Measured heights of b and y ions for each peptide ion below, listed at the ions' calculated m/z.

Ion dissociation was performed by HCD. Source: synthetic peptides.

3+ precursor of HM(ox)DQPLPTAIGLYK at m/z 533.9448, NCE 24
147.113 <7> y1
264.597 <111> b4++
285.102 <6> b2
310.176 <7> y2
313.124 <521> b5++
369.666 <59> b6++
383.229 <4> y7++
400.129 <6> b3
418.192 <4> b7++
423.260 <11> y3
431.755 <258> y8++
480.282 <31> y4
488.297 <2> y9++
504.234 <3> b9++
528.187 <976> b4
536.824 <5> y10++
589.287 <2> b11++
593.366 <23> y5
625.240 <17> b5
645.829 <2> b12++
664.403 <32> y6
738.324 <143> b6
765.451 <44> y7
862.503 <1000> y8
975.587 <5> y9

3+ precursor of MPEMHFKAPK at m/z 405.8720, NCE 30
147.113 <154> y1
229.101 <9> b2
244.166 <818> y2
295.687 <40> y5++
315.203 <243> y3
358.143 <132> b3
364.216 <186> y6++
429.736 <171> y7++
443.298 <158> y4
494.258 <205> y8++
542.784 <1000> y9++
590.366 <292> y5
727.425 <228> y6
858.465 <242> y7
987.508 <144> y8

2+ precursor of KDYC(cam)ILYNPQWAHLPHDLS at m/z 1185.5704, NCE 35
110.071 <219> immonium H
244.129 <177> b2
407.193 <225> b3
471.220 <365> y4
567.223 <189> b4
568.273 <1000> y5
680.307 <388> b5
681.357 <190> y6
793.391 <264> b6
818.416 <175> y7
845.396 <102> b13++
889.453 <117> y8
901.938 <50> b14++
956.455 <177> b7
982.478 <99> y16++
1070.498 <151> b8
1075.532 <74> y9
1300.643 <231> y11

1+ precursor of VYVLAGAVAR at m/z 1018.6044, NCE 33
175.119 <922> y1
246.156 <165> y2
263.139 <1000> b2
345.224 <91> y3
362.207 <966> b3
416.262 <100> y4
473.283 <170> y5
475.292 <209> b4
544.320 <144> y6
546.329 <162> b5
603.350 <290> b6
657.404 <115> y7
674.387 <525> b7
756.473 <68> y8
773.456 <120> b8
844.493 <33> b9
919.536 <32> y9

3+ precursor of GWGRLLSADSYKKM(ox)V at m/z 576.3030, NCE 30
118.086 <338> y1
244.108 <473> b2
261.159 <154> y4++
265.122 <187> y2
342.203 <105> b6++
342.691 <147> y5++
385.719 <100> b7++
386.207 <880> y6++
393.217 <270> y3
443.721 <452> y7++
457.231 <165> b4
478.751 <175> b9++
479.239 <411> y8++
521.312 <400> y4
522.755 <339> y9++
683.399 <516> b6
684.375 <483> y5
731.894 <600> b13++
742.401 <1000> y13++
770.431 <403> b7
771.407 <545> y6
805.411 <152> b14++
841.468 <280> b8
886.434 <486> y7
956.495 <724> b9
957.471 <475> y8
1043.527 <136> b10
1044.503 <189> y9
1206.590 <95> b11

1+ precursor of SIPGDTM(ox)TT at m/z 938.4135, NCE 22
201.123 <1> b2
298.176 <2> b3
368.149 <7> y3
469.196 <14> y4
470.225 <1> b5
571.272 <7> b6
584.223 <3> y5
641.245 <1> y6
718.308 <21> b7
738.297 <1000> y7
819.355 <26> b8
851.382 <2> y8

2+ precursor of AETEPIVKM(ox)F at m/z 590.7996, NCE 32
166.086 <674> y1
201.087 <665> b2
302.135 <246> b3
313.122 <165> y2
375.715 <415> y6++
441.217 <420> y3
540.285 <213> y4
653.369 <134> y5
750.422 <1000> y6
980.512 <148> y8

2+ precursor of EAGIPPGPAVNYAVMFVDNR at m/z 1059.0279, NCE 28
175.119 <2> y1
201.087 <1> b2
258.108 <26> b3
289.162 <24> y2
371.193 <11> b4
404.189 <5> y3
468.245 <5> b5
503.257 <3> y4
565.298 <1> b6
622.320 <3> b7
650.326 <5> y5
748.372 <1> y13++
776.882 <6> y14++
781.366 <10> y6
825.409 <22> y15++
873.935 <1000> y16++
880.435 <5> y7
889.478 <2> b10
930.477 <4> y17++
951.472 <6> y8
1114.535 <3> y9
1166.584 <2> b12
1228.578 <10> y10
1237.621 <1> b13
1327.646 <3> y11
1336.690 <1> b14
1495.736 <6> y13
1552.758 <4> y14
1649.810 <8> y15
1746.863 <15> y16

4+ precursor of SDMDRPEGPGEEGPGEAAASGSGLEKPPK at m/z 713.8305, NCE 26
147.113 <656> y1
203.066 <324> b2
244.166 <245> y2
341.218 <1000> y3
384.734 <51> y7++
456.761 <152> y9++
469.313 <197> y4
499.263 <499> y16+++
500.277 <265> y10++
518.270 <135> y17+++
521.717 <152> b10++
535.796 <168> y11++
571.314 <258> y12++
586.238 <230> b11++
598.356 <113> y5
605.235 <296> b5
606.833 <288> y13++
650.759 <109> b12++
655.657 <235> y21+++
671.354 <200> y14++
679.270 <192> b13++
699.865 <280> y15++
748.391 <916> y16++
768.461 <137> y7
776.902 <931> y17++
831.330 <304> b7
840.405 <256> y26+++
841.423 <402> y18++
884.085 <171> y27+++
888.352 <484> b8
905.945 <152> y19++
912.515 <263> y9
934.455 <210> y20++
999.547 <322> y10
1042.426 <162> b10
1070.584 <268> y11
1141.621 <221> y12
1171.468 <198> b11
1212.658 <104> y13
1300.511 <134> b12
1357.532 <164> b13

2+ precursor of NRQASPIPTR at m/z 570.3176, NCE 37
175.119 <1000> y1
271.151 <395> b2
276.167 <43> y2
279.143 <33> b5++
327.670 <133> b6++
371.216 <42> y7++
373.219 <603> y3
399.210 <77> b3
470.247 <64> b4
486.303 <46> y4
513.296 <104> y9++
557.279 <336> b5
583.356 <577> y5
654.332 <46> b6
670.388 <483> y6
741.425 <560> y7
767.416 <996> b7
869.484 <668> y8
965.516 <208> b9

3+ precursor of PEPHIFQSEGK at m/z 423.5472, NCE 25
147.113 <261> y1
204.134 <280> y2
227.103 <362> b2
231.111 <145> b4++
287.653 <189> b5++
361.187 <87> b6++
404.714 <78> y7++
420.209 <185> y4
425.216 <108> b7++
461.214 <720> b4
473.243 <346> y8++
521.769 <1000> y9++
533.254 <72> b9++
548.267 <461> y5
574.298 <163> b5
586.291 <108> y10++
695.336 <667> y6
721.367 <66> b6
808.420 <198> y7
849.425 <49> b7